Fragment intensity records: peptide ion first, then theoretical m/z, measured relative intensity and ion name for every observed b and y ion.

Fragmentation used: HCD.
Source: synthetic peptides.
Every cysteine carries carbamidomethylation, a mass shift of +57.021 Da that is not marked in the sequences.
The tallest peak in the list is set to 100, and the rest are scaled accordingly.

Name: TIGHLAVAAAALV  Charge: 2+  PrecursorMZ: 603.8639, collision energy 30
118.086 5 y1+
215.139 2 b2+
231.170 55 y2+
302.207 3 y3+
382.227 11 b8++
417.745 84 b9++
453.264 95 b10++
488.782 17 b11++
522.303 9 b5+
593.341 11 b6+
692.409 21 b7+
763.446 24 b8+
834.483 57 b9+
905.520 70 b10+
976.557 100 b11+
1089.641 3 b12+

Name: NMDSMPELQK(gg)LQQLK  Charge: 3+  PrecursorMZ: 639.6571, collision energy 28
147.113 11 y1+
246.091 13 b2+
260.197 7 y2+
361.118 5 b3+
388.255 6 y3+
448.150 3 b4+
516.314 7 y4+
629.398 12 y5+
669.891 100 y10++
735.411 11 y11++
778.927 11 y12++
836.440 35 y13++
871.536 11 y6+
999.595 13 y7+
1112.679 6 y8+
1241.721 4 y9+
1338.774 9 y10+

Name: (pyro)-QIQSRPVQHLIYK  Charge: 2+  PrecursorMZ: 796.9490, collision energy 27
147.113 7 y1+
310.176 43 y2+
353.182 2 b3+
423.260 23 y3+
460.751 1 b8++
529.281 74 b9++
536.344 9 y4+
585.823 100 b10++
596.315 8 b5+
642.365 88 b11++
673.403 5 y5+
723.896 45 b12++
792.436 7 b7+
801.462 3 y6+
920.495 17 b8+
997.583 6 y8+
1057.554 12 b9+
1170.638 18 b10+
1283.722 29 b11+
1446.785 2 b12+

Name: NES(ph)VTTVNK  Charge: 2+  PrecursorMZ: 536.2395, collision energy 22
147.113 16 y1+
244.093 71 b2+
261.156 34 y2+
360.224 18 y3+
411.091 11 b3+
461.272 31 y4+
479.218 27 y8++
562.320 78 y5+
611.207 6 b5+
661.388 23 y6+
828.386 100 y7+

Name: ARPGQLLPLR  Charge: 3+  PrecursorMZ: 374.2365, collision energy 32
175.119 30 y1+
193.132 7 y3++
228.146 7 b2+
255.643 7 b5++
288.203 7 y2+
312.185 5 b6++
382.220 6 b4+
385.256 100 y3+
498.340 14 y4+
510.278 48 b5+
611.424 6 y5+
623.362 36 b6+

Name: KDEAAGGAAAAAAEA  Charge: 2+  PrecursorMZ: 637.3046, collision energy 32
219.098 18 y2+
244.129 3 b2+
290.135 12 y3+
350.667 4 b8++
361.172 4 y4+
373.172 3 b3+
386.185 23 b9++
421.704 76 b10++
432.209 1 y5+
444.209 5 b4+
457.222 100 b11++
492.741 35 b12++
515.246 14 b5+
528.259 4 b13++
572.267 3 b6+
629.289 4 b7+
700.326 15 b8+
771.363 35 b9+
842.400 62 b10+
913.437 67 b11+
984.474 47 b12+
1055.512 32 b13+

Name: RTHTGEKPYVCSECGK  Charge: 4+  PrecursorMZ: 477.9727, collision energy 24
370.639 25 y6++
390.540 50 b10+++
395.215 50 b3+
443.884 25 b11+++
580.240 75 y5+
585.307 50 b10++
707.310 50 y12++
740.270 100 y6+
757.834 25 y13++

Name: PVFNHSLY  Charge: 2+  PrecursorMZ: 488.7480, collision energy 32
182.081 89 y1+
197.128 60 b2+
295.165 17 y2+
298.153 69 b5++
341.669 100 b6++
398.211 10 b7++
458.240 21 b4+
519.256 35 y4+
595.299 26 b5+
633.299 12 y5+
682.331 23 b6+
780.367 43 y6+
795.415 11 b7+
879.436 37 y7+

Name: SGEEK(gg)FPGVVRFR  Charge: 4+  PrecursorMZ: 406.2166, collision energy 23
145.061 2 b2+
274.103 3 b3+
277.505 12 y7+++
323.146 1 b5++
367.227 6 y6++
396.680 2 b6++
403.146 3 b4+
407.240 3 y9+++
415.753 100 y7++
450.254 1 y10+++
489.288 10 y8++
493.269 2 y11+++
512.276 3 y12+++
645.284 7 b5+
792.352 3 b6+

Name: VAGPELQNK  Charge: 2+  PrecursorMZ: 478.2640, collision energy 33
147.113 29 y1+
171.113 55 b2+
228.134 13 b3+
261.156 25 y2+
364.701 80 y6++
389.214 26 y3+
393.211 22 y7++
428.730 2 y8++
502.298 49 y4+
631.341 41 y5+
728.394 36 y6+
785.415 100 y7+
856.452 58 y8+

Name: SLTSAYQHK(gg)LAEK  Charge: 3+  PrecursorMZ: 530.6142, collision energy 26
147.113 2 y1+
201.123 13 b2+
276.155 1 y2+
302.171 2 b3+
347.193 2 y3+
460.277 1 y4+
565.801 4 y8++
601.320 8 y9++
644.836 20 y10++
695.360 100 y11++
702.414 2 y5+
751.902 2 y12++
839.473 2 y6+
967.532 1 y7+

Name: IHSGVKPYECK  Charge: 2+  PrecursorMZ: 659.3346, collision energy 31
147.113 8 y1+
251.150 81 b2+
307.143 32 y2+
338.182 15 b3+
436.186 3 y3+
494.272 12 b5+
534.263 12 y9++
586.282 3 b10++
602.793 74 y10++
622.367 5 b6+
696.302 50 y5+
824.397 19 y6+
980.487 24 y8+
1011.526 11 b9+
1067.519 100 y9+

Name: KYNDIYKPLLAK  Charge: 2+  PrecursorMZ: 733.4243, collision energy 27
147.113 14 y1+
218.150 43 y2+
292.166 14 b2+
331.234 14 y3+
521.235 43 b4+
541.371 71 y5+
587.845 29 y10++
634.320 29 b5+
660.372 29 b11++
669.377 100 y11++
797.383 29 b6+
832.529 57 y7+
925.478 29 b7+
945.613 43 y8+
1060.640 14 y9+
1174.683 43 y10+
1248.699 29 b10+
1337.746 29 y11+

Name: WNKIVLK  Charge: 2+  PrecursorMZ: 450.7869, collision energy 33
147.113 100 y1+
260.197 68 y2+
300.726 2 y5++
301.130 18 b2+
321.192 3 b5++
357.747 7 y6++
359.265 57 y3+
429.224 14 b3+
472.349 57 y4+
542.309 29 b4+
600.444 48 y5+
641.377 24 b5+
714.487 82 y6+
754.461 7 b6+